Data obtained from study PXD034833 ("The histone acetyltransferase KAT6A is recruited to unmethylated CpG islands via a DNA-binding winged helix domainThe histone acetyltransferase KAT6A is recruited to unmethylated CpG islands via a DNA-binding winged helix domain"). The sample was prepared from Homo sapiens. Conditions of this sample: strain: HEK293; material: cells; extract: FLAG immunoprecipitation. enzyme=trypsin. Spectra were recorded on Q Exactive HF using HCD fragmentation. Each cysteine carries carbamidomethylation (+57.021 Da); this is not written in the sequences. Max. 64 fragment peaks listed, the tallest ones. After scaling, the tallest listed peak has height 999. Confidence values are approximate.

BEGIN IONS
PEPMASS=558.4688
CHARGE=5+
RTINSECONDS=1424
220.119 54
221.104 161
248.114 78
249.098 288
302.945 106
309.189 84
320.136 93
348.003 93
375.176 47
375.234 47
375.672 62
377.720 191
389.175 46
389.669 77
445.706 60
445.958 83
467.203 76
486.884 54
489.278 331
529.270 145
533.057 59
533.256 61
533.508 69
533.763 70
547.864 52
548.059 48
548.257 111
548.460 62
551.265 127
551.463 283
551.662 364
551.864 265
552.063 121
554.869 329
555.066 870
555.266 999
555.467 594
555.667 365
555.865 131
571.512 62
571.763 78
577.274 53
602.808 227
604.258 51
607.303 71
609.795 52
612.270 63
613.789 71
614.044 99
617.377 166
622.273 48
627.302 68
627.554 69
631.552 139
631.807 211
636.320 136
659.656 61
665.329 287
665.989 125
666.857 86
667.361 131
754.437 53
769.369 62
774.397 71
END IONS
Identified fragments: 375.234 [y3] | 489.278 [y4] | 617.377 [y5] | 309.189 [y5++] | 754.437 [y6] | 377.720 [y6++] | 529.270 [y9++] | 602.808 [y10++] | 666.857 [y11++] | 774.397 [y13++] | 607.303 [y16+++] | 636.320 [y17+++] | 665.329 [y18+++] | 248.114 [b2-H2O] | 249.098 [b2-NH3] | 320.136 [b3-NH3] | 467.203 [b4-NH3] | 389.175 [b7-H2O++] | 389.669 [b7-NH3++] | 612.270 [b12-H2O++] | 554.869 [prec-H2O^5] | 555.066 [prec-NH3^5] | 555.266 [prec-NH3^5 isotope] | 555.467 [prec-NH3^5 2nd isotope] | 555.667 [prec-NH3^5 3rd isotope] | 667.361 [y11++ isotope]
Ranking:
1. QHAFSSHSSGSQSQKFSSEHKNLSR (prob. 0.90)
Chemical formula: C116H178N40O41; Calculated mass: 2787.3073 Da; Share of listed intensity explained: 61%; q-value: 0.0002; Protein: OTU domain-containing protein 4 (OTUD4, Q01804); Location: 389-413; Order not fixed by the main ion series: Q1-H7, G10-Q12, S13-Q14, S17-E19, L23-R25